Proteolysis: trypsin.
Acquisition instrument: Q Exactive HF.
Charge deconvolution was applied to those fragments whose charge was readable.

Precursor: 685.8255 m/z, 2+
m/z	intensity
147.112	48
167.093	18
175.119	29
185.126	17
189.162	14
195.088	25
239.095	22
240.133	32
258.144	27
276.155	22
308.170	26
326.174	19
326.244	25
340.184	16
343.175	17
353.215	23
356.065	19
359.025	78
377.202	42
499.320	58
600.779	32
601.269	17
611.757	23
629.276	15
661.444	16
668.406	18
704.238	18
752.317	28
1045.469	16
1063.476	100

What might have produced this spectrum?
LGHGEEELETEK
How sure: almost certain, 99%

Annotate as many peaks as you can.
- y1, 147.112
- y2, 276.155
- y3, 377.202
- y9, 1063.476
- y10++, 600.779
- y11++, 629.276
- b3, 308.170
- b7, 752.317
- y2-H2O, 258.144
- y9-H2O, 1045.469
- internal-GH-CO, 167.093
- internal-GH, 195.088

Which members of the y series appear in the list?
y1, y2, y3, y9, y10 and y11.

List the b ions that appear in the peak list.
b3 and b7.

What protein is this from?
RNA helicase aquarius (AQR, O60306), residues 879 to 890.

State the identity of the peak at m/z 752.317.
m/z 752.317: b7, the first 7 residues (LGHGEEE), charge 1+.